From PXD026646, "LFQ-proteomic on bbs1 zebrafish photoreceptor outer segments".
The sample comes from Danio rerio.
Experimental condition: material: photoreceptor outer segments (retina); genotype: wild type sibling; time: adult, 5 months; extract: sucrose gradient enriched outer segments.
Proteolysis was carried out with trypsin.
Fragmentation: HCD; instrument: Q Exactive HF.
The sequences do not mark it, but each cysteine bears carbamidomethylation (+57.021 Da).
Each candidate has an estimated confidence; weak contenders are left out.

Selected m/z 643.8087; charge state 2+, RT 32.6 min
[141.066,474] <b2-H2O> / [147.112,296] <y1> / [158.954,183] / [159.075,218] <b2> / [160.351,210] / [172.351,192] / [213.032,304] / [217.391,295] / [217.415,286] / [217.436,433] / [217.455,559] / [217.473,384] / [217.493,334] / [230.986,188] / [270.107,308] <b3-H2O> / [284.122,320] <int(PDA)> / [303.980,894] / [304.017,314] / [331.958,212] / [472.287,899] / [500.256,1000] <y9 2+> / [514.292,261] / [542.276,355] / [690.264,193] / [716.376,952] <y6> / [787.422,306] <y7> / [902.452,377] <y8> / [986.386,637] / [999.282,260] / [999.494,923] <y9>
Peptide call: GTEPDAPTEELK (0.99)
Modifications: none; Chemical formula: C54H87N13O23; Precursor mass error: -0.7 ppm; Bonds covered: 6 of 11; Protein match: peptidylprolyl isomerase (fkbp3, Q503C0); Residues: 73-84